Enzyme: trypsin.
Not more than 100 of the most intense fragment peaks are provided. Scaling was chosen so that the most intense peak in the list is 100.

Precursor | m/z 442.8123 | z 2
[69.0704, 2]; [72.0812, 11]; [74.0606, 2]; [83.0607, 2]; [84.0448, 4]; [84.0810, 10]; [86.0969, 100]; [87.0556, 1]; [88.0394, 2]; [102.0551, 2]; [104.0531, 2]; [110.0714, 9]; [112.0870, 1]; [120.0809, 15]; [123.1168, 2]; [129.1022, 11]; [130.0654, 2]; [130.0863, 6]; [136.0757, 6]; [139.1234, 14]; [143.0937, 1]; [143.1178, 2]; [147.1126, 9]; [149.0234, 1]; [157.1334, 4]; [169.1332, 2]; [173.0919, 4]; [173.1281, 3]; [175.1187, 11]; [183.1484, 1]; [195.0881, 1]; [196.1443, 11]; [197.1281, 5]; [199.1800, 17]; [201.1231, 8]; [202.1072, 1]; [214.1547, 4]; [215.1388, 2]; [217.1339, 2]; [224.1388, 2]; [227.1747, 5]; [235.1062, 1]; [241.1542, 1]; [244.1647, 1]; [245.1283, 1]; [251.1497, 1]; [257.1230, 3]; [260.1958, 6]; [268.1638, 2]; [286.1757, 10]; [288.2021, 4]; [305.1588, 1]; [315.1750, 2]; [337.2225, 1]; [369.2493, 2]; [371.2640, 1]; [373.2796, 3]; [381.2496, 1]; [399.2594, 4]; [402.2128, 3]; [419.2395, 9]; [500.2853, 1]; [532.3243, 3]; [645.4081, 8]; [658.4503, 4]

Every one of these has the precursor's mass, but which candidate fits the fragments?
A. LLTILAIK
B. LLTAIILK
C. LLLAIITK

B
For the b and y ions, the match counts are 4 for A, 6 for B and 3 for C.

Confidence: 90%
Identified fragments:
147.1126 y1
260.1958 y2
373.2796 y3
658.4503 y6
227.1747 b2
399.2594 b4
129.1022 y1-H2O
130.0863 y1-NH3
381.2496 b4-H2O
199.1800 a2
371.2640 a4
173.0919 TA internal
197.1281 LT-H2O internal
215.1388 LT internal
268.1638 LTA-H2O internal
286.1757 LTA internal
74.0606 imm T
84.0810 imm K-NH3
86.0969 imm L/I